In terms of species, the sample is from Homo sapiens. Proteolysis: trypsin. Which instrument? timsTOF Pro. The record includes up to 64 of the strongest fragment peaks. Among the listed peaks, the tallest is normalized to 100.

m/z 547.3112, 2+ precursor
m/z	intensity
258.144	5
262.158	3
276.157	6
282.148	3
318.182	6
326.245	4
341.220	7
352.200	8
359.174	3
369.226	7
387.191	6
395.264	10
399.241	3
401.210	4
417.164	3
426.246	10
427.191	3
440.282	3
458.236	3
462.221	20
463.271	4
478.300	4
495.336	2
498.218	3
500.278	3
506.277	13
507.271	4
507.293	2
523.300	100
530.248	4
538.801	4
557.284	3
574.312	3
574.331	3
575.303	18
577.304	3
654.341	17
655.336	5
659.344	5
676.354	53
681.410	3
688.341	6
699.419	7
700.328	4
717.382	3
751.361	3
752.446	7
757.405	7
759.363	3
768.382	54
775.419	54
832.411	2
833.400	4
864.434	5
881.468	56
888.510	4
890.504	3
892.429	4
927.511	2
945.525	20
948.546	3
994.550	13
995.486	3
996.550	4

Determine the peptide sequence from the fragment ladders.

The 2+ precursor ion, m/z 547.3112, has neutral mass 1092.608 Da.

y ladder (C-terminus first), start = water + proton (19.018):
y 369.226: +350.208 = an unresolved gap
y 426.246: +57.020 = G
y 523.300: +97.054 = P
y 654.341: +131.041 = M
y 768.382: +114.041 = N
y 881.468: +113.086 = L/I
y 994.550: +113.082 = L/I
Intact peptide (MH+) less the final y ion: 99.07 = V

That gives VLLNMPG<350.208>; these steps do not settle the rest. L stands for leucine or isoleucine, which have the same mass.

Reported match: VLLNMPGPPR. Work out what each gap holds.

Gap 350.208 -> PPR (350.207)
Whole peptide: calculated 1092.611 Da, measured 1092.608.

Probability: 0.99
Identified fragments:
326.245  b3
341.220  internal LLN
352.200  y3-NH3
359.174  internal LNM
369.226  y3
426.246  y4
506.277  y5-NH3
523.300  y5
538.801  p-NH3++
654.341  y6
751.361  y7-NH3
768.382  y7
864.434  y8-NH3
881.468  y8
994.550  y9